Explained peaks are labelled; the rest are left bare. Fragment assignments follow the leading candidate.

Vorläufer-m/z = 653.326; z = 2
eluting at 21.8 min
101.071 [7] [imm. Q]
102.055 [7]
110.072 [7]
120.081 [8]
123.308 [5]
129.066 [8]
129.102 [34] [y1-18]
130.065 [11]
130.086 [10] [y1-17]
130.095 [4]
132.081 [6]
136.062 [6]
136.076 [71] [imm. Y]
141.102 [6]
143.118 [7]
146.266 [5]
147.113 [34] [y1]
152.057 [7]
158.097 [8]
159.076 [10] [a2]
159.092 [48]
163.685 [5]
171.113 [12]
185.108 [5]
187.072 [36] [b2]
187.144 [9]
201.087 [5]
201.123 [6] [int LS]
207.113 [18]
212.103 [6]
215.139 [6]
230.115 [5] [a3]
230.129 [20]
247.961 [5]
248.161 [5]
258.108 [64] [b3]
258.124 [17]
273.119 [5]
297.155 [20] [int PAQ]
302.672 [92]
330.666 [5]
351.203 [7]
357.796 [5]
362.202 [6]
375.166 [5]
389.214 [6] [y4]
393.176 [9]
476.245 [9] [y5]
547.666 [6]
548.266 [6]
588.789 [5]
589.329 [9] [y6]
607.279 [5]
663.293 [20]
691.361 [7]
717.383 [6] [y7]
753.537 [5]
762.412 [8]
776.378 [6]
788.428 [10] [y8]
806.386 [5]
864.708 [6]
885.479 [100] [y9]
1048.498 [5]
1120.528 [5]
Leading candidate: ADAYPAQLSGGQK
Confidence: 0.99
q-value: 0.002; Observed mass: 1304.637 Da

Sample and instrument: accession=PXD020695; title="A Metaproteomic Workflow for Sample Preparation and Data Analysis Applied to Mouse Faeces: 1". Recorded for this sample: organism: mouse gut metagenome; material: faeces. Proteins were cut into peptides with trypsin. The instrument in this experiment was Q Exactive HF; ions were fragmented by HCD.